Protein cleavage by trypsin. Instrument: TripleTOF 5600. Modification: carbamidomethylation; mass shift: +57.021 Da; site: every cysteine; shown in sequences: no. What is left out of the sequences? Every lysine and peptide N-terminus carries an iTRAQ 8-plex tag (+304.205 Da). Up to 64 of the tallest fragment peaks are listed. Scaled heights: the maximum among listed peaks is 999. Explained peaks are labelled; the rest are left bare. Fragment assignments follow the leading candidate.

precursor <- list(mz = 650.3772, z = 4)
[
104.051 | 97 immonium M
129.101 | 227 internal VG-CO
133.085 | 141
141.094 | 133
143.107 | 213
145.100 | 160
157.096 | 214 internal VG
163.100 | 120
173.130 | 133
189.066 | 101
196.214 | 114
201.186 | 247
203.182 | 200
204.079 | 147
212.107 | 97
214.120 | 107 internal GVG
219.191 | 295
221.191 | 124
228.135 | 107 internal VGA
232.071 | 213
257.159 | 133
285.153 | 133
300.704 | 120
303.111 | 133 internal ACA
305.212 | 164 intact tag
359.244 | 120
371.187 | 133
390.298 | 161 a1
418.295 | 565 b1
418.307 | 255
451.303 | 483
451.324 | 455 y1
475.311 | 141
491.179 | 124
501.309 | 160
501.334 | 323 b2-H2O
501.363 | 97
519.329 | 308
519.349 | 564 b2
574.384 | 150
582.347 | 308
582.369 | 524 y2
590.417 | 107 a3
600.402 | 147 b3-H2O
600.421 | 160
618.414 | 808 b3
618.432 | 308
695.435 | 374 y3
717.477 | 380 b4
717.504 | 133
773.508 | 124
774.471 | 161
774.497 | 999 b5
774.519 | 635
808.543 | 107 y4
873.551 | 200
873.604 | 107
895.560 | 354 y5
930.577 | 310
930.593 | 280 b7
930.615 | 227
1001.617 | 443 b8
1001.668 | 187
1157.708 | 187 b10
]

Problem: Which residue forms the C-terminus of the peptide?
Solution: K (lysine).

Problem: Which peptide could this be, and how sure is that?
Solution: ITVVGVGAVGMACAISILMK
Est. probability: 99%